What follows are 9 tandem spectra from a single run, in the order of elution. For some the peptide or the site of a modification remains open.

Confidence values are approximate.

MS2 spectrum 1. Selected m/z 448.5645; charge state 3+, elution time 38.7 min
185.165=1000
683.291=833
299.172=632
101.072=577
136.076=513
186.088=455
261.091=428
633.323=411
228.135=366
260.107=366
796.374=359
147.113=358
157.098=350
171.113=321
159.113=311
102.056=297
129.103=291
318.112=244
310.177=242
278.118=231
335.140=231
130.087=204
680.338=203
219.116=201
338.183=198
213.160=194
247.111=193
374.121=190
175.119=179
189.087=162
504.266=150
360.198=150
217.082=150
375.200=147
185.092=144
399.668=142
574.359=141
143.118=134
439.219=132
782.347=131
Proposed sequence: SPGAVNDEELK[+57.0215]K
Certainty: 0.35
Other possibilities: other 0.65
Fragment ions:
102.056  immonium E
129.103  y1-H2O
130.087  y1-NH3
147.113  y1
157.098  a2
185.092  b2
574.359  y4

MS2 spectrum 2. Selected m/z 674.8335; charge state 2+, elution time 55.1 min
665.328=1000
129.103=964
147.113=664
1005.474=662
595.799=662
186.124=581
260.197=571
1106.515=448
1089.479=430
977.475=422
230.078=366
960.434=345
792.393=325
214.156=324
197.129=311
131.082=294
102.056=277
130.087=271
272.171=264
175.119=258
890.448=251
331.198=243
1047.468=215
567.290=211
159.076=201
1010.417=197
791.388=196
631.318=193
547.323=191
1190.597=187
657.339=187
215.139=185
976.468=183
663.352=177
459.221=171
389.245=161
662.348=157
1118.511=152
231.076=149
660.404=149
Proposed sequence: QLEGQEDASLTR at M+2
Certainty: 0.95
Fragment ions:
102.056  immonium E
175.119  y1
214.156  a2
547.323  y5
662.348  y6
663.352  y6+i
791.388  y7
792.393  y7+i
976.468  y9
977.475  y9+i

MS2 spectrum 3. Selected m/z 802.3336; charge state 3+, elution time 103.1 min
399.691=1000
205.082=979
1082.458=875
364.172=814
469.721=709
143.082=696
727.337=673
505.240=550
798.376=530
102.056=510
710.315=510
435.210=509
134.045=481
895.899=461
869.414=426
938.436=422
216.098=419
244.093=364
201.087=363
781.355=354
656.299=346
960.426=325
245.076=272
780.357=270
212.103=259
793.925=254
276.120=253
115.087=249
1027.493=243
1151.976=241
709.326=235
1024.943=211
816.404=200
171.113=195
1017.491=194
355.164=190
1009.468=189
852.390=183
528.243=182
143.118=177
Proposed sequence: QGGGLDQAAASAAEDDDEEGLEAAD
Certainty: 0.90
Fragment ions:
102.056  immonium E
134.045  y1
205.082  y2
276.120  y3
528.243  b6
656.299  b7
709.326  b8-H2O
710.315  b8-NH3
727.337  b8
780.357  b9-H2O
781.355  b9-NH3
798.376  b9
852.390  b10-NH3
869.414  b10
938.436  b11-H2O
1009.468  b12-H2O
1027.493  b12

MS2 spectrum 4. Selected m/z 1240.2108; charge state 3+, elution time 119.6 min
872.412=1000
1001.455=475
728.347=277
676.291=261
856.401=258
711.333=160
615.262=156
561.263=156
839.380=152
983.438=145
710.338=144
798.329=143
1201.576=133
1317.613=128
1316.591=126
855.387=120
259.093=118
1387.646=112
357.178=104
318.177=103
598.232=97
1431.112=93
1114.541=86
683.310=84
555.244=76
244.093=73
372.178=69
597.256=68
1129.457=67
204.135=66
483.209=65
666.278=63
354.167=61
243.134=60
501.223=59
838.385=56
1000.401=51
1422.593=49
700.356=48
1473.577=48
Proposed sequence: EEIENIQPVDNEQDMAETNEADSIEPVDNENGK at M+3
Certainty: 0.90
Fragment ions:
204.135  y2
243.134  int. EI
244.093  int. EN
259.093  b2
318.177  y3
354.167  b3-H2O
357.178  int. IEN
372.178  b3
483.209  b4-H2O
501.223  b4
555.244  int. PVDNE
561.263  y5
597.256  b5-H2O
598.232  b5-NH3
615.262  b5
676.291  y6
700.356  a6
710.338  b6-H2O
728.347  b6
838.385  b7-H2O
839.380  b7-NH3
855.387  y8-NH3
856.401  b7
872.412  y8
983.438  y9-H2O
1001.455  y9
1114.541  y10
1201.576  y11
1316.591  y12
1387.646  y13

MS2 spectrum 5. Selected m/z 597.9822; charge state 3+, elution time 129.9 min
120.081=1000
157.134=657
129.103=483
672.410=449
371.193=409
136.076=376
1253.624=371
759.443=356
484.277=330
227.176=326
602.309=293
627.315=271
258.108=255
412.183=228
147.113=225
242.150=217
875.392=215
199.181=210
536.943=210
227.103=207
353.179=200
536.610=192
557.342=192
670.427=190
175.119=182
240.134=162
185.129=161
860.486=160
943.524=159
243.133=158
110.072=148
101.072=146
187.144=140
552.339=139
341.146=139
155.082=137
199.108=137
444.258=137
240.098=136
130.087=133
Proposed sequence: ALPEKPPAIDWTYYK
Certainty: 0.80
Other possibilities: other 0.20
Fragment ions:
129.103  y1-H2O
130.087  y1-NH3
136.076  immonium Y
147.113  y1
157.134  a2
185.129  b2
536.610  y13(3+)
536.943  y13(3+)+i
627.315  y10(2+)
875.392  y6
1253.624  y10

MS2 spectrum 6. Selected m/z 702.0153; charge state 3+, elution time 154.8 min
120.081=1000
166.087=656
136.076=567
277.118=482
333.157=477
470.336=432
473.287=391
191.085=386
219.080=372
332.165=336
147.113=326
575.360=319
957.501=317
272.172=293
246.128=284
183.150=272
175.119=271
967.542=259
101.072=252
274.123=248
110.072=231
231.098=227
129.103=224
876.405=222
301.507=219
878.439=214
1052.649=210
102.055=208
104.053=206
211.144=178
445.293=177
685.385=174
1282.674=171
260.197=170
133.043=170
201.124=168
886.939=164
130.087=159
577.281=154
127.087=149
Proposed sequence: M[+15.9949]AIC[+57.0215]LSESDLC[+57.0215]SLHPLLK at M+1
Certainty: 0.90
Fragment ions:
102.055  immonium E
104.053  immonium M
110.072  immonium H
129.103  y1-H2O
130.087  y1-NH3
133.043  immonium C(cam)
147.113  y1
191.085  a2
219.080  b2
260.197  y2
332.165  b3
470.336  y4
967.542  y8
1282.674  y11

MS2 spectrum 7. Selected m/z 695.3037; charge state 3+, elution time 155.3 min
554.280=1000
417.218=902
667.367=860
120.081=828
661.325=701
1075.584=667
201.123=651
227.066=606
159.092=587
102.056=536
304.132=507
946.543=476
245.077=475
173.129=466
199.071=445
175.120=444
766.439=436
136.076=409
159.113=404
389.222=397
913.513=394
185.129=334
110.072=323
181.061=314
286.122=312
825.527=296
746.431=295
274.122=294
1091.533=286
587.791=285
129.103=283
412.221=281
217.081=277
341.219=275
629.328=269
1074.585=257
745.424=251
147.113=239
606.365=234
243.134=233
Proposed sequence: EDEDSWFNM[+15.9949]FVIHQNR at M+1
Certainty: 0.99
Fragment ions:
102.056  a1
110.072  immonium H
120.081  immonium F
159.092  immonium W
175.120  y1
217.081  a2
227.066  b2-H2O
245.077  b2
417.218  y3
554.280  y4
587.791  y9(2+)
629.328  y10-CH4SO(2+)
661.325  y10(2+)
667.367  y5
766.439  y6
913.513  y7

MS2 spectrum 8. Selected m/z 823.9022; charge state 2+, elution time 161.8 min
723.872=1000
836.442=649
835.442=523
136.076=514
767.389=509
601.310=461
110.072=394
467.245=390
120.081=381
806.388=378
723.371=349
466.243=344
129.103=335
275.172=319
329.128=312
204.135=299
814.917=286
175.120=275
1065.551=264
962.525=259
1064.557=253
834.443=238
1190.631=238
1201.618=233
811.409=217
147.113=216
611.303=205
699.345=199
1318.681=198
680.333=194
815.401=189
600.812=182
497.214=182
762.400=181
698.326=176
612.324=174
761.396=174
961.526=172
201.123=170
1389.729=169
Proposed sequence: C[+57.0215]PAQDLSISEWLAR at M+1
Certainty: 0.40
Other possibilities: other 0.60
Fragment ions:
175.120  y1
329.128  b3
761.396  y6
762.400  y6+i
961.526  y8
962.525  y8+i

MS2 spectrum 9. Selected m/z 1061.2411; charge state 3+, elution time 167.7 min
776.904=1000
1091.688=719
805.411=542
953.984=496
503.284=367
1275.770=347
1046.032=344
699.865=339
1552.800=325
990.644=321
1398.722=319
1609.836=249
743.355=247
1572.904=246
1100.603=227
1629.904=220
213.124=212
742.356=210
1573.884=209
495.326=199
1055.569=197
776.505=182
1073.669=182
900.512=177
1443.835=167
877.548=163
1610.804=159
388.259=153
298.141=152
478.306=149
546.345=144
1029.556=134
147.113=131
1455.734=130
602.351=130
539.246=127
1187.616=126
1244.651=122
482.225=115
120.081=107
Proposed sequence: K[+57.0215]PVLPALTITPSPAEGPGPGGSAEANLVDLQK
Certainty: 0.55
Other possibilities: [+57.0215]-KPVLPALTITPSPAEGPGPGGSAEANLVDLQK 0.20; other 0.25
Localization is not certain.
Fragment ions, taking the likeliest candidate:
147.113  y1
298.141  int. PAE
388.259  y3
478.306  b4-NH3
482.225  int. PSPAE
495.326  b4
503.284  y4
539.246  int. PSPAEG
546.345  b10(2+)
602.351  y5
699.865  y14(2+)
776.505  b7
776.904  y16(2+)
805.411  y17(2+)
877.548  b8
900.512  y8
953.984  y20(2+)
990.644  b9
1029.556  y9
1046.032  y22(2+)
1055.569  parent-NH3(3+)
1073.669  b10-H2O
1091.688  b10
1100.603  y10
1187.616  y11
1244.651  y12
1275.770  b12
1398.722  y14
1443.835  b14
1455.734  y15
1552.800  y16
1572.904  b15
1609.836  y17
1629.904  b16

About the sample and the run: Automated in-StageTip (PreOmics iST) lysis, reduction and alkylation at 95 °C, trypsin/LysC digestion; eukaryotic peptides fractionated into 8 high-pH reversed-phase fractions; nanoLC on uPAC micropillar columns, label-free DDA on Q Exactive HF-X. Conditions of this sample: organism: Gallus gallus; fraction: high-pH fraction 7. Enzymatic digestion was performed using trypsin. The fragments were produced by HCD.